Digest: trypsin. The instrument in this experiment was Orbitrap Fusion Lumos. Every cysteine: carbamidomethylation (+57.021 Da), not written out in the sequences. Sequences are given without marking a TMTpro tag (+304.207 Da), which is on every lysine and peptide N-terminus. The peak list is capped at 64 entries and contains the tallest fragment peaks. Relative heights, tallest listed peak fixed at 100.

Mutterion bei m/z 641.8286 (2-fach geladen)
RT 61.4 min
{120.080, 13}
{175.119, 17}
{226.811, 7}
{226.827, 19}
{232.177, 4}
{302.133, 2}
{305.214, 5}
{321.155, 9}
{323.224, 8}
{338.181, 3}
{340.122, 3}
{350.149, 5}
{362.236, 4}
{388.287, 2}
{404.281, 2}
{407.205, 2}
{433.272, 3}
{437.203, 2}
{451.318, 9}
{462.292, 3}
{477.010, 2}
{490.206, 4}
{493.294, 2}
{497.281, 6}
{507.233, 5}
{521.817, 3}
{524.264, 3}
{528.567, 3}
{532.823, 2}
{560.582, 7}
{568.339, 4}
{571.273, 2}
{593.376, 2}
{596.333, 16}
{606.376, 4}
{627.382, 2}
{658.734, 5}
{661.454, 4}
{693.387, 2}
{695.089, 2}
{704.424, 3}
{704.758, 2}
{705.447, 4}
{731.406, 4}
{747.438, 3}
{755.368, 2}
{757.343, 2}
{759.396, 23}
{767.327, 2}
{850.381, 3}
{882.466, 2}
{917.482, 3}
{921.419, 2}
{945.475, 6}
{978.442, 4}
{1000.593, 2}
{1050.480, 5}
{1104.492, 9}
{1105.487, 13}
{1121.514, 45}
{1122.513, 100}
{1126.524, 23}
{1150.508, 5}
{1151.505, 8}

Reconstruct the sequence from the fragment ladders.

Neutral mass 1281.643 Da (precursor m/z 641.8286, 2+).

y ions in order from the C-terminus, measured from water plus a proton (19.018):
y1 175.119: +156.101 = R
y2 338.181: +163.062 = Y
y3 524.264: +186.083 = W
y5 850.381: +326.117 = a gap consistent with Y + Y
y6 921.419: +71.038 = A
Step from the last y ion to MH+: 361.23 = G with the terminal +304.21

b series from the N-terminal end, starting value H+ (1.007):
b1 362.236: +361.229 = G with the terminal +304.21
b2 433.272: +71.036 = A
b3 596.333: +163.061 = Y
b4 759.396: +163.063 = Y
b5 945.475: +186.079 = W
Taking water and the last b ion from MH+ leaves 319.16 = possibly R + Y (order not shown)

Peptide matched to the spectrum: GAYYWYR, computed mass 1281.647 Da.

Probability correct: 99%
Ion assignments:
175.119: y1
305.214: tag ion
321.155: y2-17
338.181: y2
362.236: b1
433.272: b2
507.233: y3-17
524.264: y3
568.339: a3
596.333: b3
731.406: a4
759.396: b4
850.381: y5
917.482: a5
921.419: y6
945.475: b5